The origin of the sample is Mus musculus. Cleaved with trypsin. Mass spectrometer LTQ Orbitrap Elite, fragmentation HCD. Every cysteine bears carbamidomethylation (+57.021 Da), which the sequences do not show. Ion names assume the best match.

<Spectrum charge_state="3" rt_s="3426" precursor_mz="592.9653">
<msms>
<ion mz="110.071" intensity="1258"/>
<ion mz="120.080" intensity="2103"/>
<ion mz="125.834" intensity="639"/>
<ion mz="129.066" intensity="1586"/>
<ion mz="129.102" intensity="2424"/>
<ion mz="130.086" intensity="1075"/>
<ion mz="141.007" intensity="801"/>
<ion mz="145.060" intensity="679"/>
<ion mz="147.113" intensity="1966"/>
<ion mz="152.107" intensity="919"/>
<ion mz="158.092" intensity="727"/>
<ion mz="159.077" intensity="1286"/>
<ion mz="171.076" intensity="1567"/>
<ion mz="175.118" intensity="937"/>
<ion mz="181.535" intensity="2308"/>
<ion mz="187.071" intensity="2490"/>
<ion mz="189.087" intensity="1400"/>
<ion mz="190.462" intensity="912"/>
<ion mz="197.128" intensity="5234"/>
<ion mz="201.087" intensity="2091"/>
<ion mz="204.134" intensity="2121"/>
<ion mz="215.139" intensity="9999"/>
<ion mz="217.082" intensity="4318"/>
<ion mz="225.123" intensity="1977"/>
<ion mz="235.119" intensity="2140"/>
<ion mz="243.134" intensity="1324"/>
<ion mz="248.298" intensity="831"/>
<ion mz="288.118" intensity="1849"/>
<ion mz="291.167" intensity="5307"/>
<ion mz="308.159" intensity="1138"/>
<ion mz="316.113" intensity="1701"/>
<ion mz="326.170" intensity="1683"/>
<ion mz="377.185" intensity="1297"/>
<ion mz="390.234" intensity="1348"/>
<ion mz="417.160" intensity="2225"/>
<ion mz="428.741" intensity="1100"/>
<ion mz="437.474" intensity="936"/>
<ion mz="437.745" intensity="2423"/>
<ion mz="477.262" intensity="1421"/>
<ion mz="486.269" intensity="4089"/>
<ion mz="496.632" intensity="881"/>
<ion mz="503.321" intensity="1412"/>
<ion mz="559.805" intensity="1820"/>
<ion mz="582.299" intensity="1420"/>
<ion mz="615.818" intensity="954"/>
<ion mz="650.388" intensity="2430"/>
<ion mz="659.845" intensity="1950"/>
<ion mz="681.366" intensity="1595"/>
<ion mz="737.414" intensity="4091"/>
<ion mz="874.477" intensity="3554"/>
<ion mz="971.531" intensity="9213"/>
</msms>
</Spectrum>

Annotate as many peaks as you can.
| m/z | ion |
|---|---|
| 147.113 | y1 +K |
| 204.134 | y2 +G |
| 291.167 | y3 +S |
| 390.234 | y4 +V |
| 503.321 | y5 +L |
| 650.388 | y6 +F |
| 737.414 | y7 +S |
| 874.477 | y8 +H |
| 437.745 | y8++ |
| 971.531 | y9 +P |
| 486.269 | y9++ |
| 559.805 | y10++ +F |
| 659.845 | y12++ +AE |
| 243.134 | b2 +EL |
| 129.102 | y1-H2O |
| 130.086 | y1-NH3 |
| 428.741 | y8-H2O++ |
| 477.262 | y9-H2O++ |
| 615.818 | y11-NH3++ |
| 225.123 | b2-H2O |
| 326.170 | b3-H2O |
| 215.139 | a2 |
| 145.060 | int. SG |
| 159.077 | int. DA-CO |
| 187.071 | int. DA |
| 189.087 | int. TD-CO |
| 201.087 | int. AE |
| 217.082 | int. TD |
| 235.119 | int. PH |
| 288.118 | int. TDA |
| 316.113 | int. DAE |
| 417.160 | int. TDAE |
| 110.071 | immonium H |
| 120.080 | immonium F |

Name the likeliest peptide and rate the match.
{"ELTDAEFPHSFLVSGK": 0.99}

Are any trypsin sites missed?
There are none.

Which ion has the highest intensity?
Ion a2 is the peak at m/z 215.139: the first 2 residues (EL), charge 1+, minus CO.

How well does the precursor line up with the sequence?
We calculate m/z 592.9649, so the error is +0.6 ppm.